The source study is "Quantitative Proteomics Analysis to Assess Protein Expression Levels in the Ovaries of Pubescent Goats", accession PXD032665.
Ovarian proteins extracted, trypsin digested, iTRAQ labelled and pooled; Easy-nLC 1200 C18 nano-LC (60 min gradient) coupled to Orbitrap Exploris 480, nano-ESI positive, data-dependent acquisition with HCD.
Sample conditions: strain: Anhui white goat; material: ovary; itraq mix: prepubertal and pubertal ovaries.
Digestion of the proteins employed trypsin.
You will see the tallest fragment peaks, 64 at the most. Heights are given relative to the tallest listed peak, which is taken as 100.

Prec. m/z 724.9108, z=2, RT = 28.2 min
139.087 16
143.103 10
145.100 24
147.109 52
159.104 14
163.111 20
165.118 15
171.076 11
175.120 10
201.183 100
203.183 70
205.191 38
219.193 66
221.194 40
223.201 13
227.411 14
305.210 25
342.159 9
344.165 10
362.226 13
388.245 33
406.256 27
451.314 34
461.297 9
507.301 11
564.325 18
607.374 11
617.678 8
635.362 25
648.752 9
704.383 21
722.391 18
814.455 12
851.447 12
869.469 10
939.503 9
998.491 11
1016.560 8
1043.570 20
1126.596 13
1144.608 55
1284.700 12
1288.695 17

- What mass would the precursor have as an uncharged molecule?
  Taking the proton mass 1.00728 off the m/z and then multiplying by 2 gives 1447.807 Da.

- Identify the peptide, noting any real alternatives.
  [iTRAQ8plex]-TTGASFEK[iTRAQ8plex] [confident]

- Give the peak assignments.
  - 451.314: y(1)+
- 814.455: y(4)+
- 1043.570: y(7)+
- 406.256: b(1)+
- 507.301: b(2)+
- 564.325: b(3)+
- 635.362: b(4)+
- 722.391: b(5)+
- 869.469: b(6)+
- 998.491: b(7)+
- 704.383: b(5)-H2O+
- 851.447: b(6)-H2O+
- 305.210: cleaved tag